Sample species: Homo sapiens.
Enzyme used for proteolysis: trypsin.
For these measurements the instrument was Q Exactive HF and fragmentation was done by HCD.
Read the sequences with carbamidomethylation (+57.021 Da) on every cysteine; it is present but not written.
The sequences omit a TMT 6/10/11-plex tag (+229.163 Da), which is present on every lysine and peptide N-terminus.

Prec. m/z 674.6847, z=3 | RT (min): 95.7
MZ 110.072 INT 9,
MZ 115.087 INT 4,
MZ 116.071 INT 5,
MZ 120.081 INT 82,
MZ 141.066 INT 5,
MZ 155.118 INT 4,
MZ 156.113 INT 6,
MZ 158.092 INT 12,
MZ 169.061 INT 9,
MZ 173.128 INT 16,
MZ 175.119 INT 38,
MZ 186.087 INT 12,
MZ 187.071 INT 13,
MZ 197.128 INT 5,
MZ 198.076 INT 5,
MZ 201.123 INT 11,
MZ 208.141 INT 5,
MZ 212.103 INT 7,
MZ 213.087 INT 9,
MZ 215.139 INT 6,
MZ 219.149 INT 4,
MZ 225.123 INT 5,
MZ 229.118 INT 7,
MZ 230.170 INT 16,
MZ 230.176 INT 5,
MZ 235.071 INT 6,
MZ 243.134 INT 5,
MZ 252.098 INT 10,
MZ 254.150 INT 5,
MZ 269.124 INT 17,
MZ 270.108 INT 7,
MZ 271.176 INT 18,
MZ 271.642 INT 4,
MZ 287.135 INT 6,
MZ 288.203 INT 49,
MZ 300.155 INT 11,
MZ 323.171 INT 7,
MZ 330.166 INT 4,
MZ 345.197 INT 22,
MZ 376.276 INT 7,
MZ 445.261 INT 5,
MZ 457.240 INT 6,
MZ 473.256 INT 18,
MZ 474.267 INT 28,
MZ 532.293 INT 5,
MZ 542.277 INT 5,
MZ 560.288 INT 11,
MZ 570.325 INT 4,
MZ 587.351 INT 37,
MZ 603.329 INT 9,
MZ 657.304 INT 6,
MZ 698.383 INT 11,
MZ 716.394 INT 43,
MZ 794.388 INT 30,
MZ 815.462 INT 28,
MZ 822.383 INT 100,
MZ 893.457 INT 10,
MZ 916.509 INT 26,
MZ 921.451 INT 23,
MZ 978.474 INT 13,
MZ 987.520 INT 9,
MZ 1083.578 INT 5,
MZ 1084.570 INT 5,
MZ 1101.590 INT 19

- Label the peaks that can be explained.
  175.12 y1
288.20 y2
474.27 y4
587.35 y5
716.39 y6
815.46 y7
916.51 y8
1101.59 y10
345.20 b1
473.26 b2
560.29 b3
822.38 b5
921.45 b6
978.47 b7
158.09 y1-NH3
271.18 y2-NH3
457.24 y4-NH3
570.33 y5-NH3
698.38 y6-H2O
1083.58 y10-H2O
1084.57 y10-NH3
542.28 b3-H2O
657.30 b4-H2O
445.26 a2
532.29 a3
794.39 a5
893.46 a6
169.06 internal GE-H2O
173.13 internal TV-CO
186.09 internal GQ
187.07 internal GE
201.12 internal TV
215.14 internal EL-CO
225.12 internal EL-H2O
229.12 internal VE
243.13 internal EL
269.12 internal GQT-H2O
287.14 internal GQT
300.16 internal ELG
330.17 internal TVE
120.08 Imm-F
230.17 intact tag

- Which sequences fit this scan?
  * DQSDFVGQTVELGELR (confidence 0.99)